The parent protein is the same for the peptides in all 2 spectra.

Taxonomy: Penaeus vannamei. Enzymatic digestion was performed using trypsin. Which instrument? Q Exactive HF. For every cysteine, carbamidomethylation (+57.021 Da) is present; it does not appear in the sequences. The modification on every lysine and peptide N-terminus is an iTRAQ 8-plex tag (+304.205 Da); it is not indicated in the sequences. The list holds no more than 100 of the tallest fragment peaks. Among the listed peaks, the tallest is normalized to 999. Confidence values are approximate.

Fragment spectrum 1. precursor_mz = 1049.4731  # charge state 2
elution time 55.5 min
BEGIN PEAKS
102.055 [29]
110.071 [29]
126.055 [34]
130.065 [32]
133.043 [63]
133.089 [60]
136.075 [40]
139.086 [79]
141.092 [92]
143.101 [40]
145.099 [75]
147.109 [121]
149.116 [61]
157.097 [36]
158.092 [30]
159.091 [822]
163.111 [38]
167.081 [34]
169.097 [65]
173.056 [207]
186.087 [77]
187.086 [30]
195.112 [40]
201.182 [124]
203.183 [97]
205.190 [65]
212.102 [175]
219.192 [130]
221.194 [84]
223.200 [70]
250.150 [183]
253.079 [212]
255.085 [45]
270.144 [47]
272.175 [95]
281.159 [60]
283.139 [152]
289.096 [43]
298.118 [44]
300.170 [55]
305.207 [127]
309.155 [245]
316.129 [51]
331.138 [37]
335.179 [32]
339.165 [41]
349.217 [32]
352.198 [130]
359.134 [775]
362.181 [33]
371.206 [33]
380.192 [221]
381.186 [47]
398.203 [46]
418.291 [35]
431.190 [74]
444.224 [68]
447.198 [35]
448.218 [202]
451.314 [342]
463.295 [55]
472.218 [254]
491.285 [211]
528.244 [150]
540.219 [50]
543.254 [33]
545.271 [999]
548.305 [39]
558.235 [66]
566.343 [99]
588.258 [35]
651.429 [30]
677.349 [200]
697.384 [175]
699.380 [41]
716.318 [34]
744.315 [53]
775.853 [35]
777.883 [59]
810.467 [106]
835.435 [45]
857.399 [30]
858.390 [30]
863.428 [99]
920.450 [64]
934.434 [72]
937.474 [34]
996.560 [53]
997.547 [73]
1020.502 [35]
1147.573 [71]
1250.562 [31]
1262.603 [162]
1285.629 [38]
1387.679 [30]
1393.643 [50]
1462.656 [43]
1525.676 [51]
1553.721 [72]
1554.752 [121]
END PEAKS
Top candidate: WGEWGQVDMCPPNAF
Probability correct: 0.99
Fragment annotation:
* 545.271 = y5
* 159.091 = immonium W
* 309.155 = int PPN
* 380.192 = int PPNA
* 491.285 = b1
* 448.218 = y4
* 677.349 = b3
* 1262.603 = b8
* 283.139 = int PNA
* 528.244 = y5-NH3
* 863.428 = b4
* 431.190 = y4-NH3
* 1147.573 = b7
* 920.450 = b5
* 133.043 = immonium C(cam)
* 463.295 = a1
* 1393.643 = b9
* 835.435 = a4
* 548.305 = b2
* 102.055 = immonium E

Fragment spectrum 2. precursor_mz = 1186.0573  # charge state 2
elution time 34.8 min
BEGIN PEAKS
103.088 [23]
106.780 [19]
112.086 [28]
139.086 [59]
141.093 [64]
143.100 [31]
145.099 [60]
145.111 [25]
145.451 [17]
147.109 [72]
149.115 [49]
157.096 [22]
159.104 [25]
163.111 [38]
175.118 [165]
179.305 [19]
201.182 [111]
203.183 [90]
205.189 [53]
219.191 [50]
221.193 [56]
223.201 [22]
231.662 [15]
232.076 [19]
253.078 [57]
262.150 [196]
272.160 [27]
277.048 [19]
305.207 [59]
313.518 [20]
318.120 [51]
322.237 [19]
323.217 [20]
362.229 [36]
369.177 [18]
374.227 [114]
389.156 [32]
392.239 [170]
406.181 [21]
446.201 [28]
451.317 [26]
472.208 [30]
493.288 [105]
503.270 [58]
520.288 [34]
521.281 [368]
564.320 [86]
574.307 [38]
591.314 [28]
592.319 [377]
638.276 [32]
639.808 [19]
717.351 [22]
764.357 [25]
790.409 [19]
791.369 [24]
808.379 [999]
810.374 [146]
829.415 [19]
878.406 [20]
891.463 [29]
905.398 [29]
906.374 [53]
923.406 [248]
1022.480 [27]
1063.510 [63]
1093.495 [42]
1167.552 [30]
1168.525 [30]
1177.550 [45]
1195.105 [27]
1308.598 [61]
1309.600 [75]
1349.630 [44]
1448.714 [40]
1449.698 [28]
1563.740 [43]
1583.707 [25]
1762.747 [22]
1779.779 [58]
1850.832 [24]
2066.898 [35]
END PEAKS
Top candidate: SEAPTTGDNTAVN[Deamidated]GLTMACR
Probability correct: 0.99
Fragment annotation:
* 808.379 = y7
* 592.319 = b3
* 521.281 = b2
* 923.406 = y8
* 392.239 = b1
* 175.118 = y1
* 493.288 = a2
* 564.320 = a3
* 1309.600 = y12+i
* 1063.510 = b8
* 1308.598 = y12
* 503.270 = b2-H2O
* 1779.779 = y17
* 906.374 = y8-NH3
* 318.120 = y2-NH3
* 1177.550 = b9
* 1349.630 = b11
* 1563.740 = b13
* 1093.495 = y10
* 1448.714 = b12
* 574.307 = b3-H2O
* 389.156 = y3-NH3
* 638.276 = y5
* 891.463 = b6
* 905.398 = y8-H2O
* 112.086 = immonium R-NH3
* 1022.480 = y9
* 272.160 = int TAV
* 1850.832 = y18
* 791.369 = y15²⁺
* 1762.747 = y17-NH3
* 406.181 = y3
* 790.409 = b5
* 232.076 = int AC

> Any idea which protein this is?
Putative vitelline membrane outer layer protein 1-like (C7M84_024058, A0A423U2A3).

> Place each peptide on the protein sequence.
WGEWGQVDMCPPNAF (150-164), SEAPTTGDNTAVNGLTMACR (172-191).

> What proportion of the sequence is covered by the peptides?
Sequence coverage is 11% (35 of 312 residues).